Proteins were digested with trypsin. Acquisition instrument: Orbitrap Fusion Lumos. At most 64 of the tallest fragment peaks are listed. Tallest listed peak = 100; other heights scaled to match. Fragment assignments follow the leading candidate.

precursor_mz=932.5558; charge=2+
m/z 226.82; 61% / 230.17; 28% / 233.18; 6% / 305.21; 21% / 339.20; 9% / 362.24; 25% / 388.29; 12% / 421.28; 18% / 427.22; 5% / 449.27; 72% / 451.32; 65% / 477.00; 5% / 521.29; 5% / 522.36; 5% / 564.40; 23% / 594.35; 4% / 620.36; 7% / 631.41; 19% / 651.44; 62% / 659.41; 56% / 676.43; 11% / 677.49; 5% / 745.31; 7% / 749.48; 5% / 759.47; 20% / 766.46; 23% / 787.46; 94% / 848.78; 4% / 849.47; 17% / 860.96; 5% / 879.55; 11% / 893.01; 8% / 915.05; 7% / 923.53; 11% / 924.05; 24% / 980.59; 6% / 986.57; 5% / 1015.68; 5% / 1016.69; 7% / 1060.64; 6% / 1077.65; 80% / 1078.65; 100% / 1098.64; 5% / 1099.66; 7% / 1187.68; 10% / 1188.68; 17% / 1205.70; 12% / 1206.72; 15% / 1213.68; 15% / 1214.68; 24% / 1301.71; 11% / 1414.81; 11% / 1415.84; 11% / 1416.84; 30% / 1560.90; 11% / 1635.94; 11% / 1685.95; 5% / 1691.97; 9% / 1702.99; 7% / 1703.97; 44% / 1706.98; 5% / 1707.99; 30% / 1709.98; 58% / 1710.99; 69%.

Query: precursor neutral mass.
(m/z − 1.00728) × 2 = 1863.097 Da.

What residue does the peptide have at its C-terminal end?
Lysine (K).

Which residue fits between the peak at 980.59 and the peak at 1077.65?
The step is 97.06; proline (P) has residue mass 97.05 and matches it.

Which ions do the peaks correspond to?
451.32,y1 +K(+304.21)
564.40,y2 +L
651.44,y3 +S
766.46,y4 +D
879.55,y5 +L
980.59,y6 +T
1077.65,y7 +P
1205.70,y8 +Q
1415.84,y10 +PI
362.24,b1 +(+304.21)-G
449.27,b2 +S
659.41,b4 +PI
787.46,b5 +Q
1098.64,b8 +PTL
1213.68,b9 +D
1187.68,y8-H2O
1188.68,y8-NH3
594.35,y8-H2O++
421.28,a2
631.41,a4
759.47,a5
924.05,p-NH3++
339.20,int PIQ
427.22,int PTLD
305.21,whole tag
1078.65,y7 13C
1206.72,y8 13C

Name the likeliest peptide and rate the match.
(+304.21)-GSPIQPTLDSLK(+304.21), 99%

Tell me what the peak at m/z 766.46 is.
That's y4 at m/z 766.46, in other words the last 4 residues (DSLK), charge 1+.

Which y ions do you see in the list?
y1, y2, y3, y4, y5, y6, y7, y8 and y10.

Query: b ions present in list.
b1, b2, b4, b5, b8 and b9.

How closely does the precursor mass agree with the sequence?
With a calculated m/z of 932.5554, the error comes to +0.4 ppm.